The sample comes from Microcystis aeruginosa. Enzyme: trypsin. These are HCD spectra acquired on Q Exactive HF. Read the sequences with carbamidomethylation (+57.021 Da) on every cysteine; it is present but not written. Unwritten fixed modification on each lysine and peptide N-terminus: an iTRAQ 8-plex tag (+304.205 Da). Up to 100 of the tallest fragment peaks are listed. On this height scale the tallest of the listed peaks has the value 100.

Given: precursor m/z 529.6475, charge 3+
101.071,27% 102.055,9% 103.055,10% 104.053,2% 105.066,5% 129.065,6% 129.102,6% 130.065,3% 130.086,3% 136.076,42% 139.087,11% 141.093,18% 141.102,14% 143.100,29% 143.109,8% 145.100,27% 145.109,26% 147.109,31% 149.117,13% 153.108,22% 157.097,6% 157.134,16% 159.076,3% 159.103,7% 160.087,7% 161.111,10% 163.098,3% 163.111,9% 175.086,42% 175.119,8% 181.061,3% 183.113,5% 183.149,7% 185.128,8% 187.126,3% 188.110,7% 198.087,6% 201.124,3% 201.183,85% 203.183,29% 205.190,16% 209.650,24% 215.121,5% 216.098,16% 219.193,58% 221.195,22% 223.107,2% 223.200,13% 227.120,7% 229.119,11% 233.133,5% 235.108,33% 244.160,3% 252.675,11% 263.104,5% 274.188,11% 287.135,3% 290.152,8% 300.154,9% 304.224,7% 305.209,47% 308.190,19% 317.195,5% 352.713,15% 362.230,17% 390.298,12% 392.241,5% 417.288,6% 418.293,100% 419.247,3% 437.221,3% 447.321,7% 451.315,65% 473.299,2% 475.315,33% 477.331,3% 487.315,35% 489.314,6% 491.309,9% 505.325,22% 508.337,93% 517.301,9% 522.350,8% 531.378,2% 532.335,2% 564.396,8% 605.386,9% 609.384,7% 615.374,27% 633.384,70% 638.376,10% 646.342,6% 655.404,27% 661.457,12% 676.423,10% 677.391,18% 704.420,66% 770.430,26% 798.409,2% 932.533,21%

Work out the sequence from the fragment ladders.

The precursor at m/z 529.6475 with charge 3+ has a neutral mass of 1585.921 Da.

y series, reading in from the C-terminus, initial value water plus a proton (19.018):
y1 451.315: +432.297 = K(+304.21)
y2 508.337: +57.022 = G
y3 655.404: +147.067 = F
y4 770.430: +115.026 = D
Difference between MH+ and the last y ion: 816.50 = a stretch of undetermined residues

b ladder as read from the N-terminus, with a proton (1.007) as the base:
b1 418.293: +417.286 = L/I with the terminal +304.21
b2 505.325: +87.032 = S
b3 633.384: +128.059 = Q
b4 704.420: +71.036 = A
b6 932.533: +228.113 = possibly D + L/I, or E + V, or M + P (order not shown)
Going from the last b ion to the whole peptide (MH+ minus water): 636.38 = a stretch of undetermined residues

The complement of y 770.430 lies 113.09 from b 704.420: L/I

With a calculated mass of 1585.929 Da, LSQAIDFGK is the matched peptide. The masses do not tell L from I, so that choice is not read from the ladders.

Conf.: 99%
Fragment annotation:
y_1: 451.315
y_2: 508.337
y_3: 655.404
y_4: 770.430
b_1: 418.293
b_2: 505.325
b_3: 633.384
b_4: 704.420
b_6: 932.533
y_2-NH3: 491.309
y_3-NH3: 638.376
b_2-H2O: 487.315
b_3-H2O: 615.374
a_1: 390.298
a_2: 477.331
a_3: 605.386
a_4: 676.423
int SQA: 287.135
int AID: 300.154
imm. Q: 101.071
whole tag: 305.209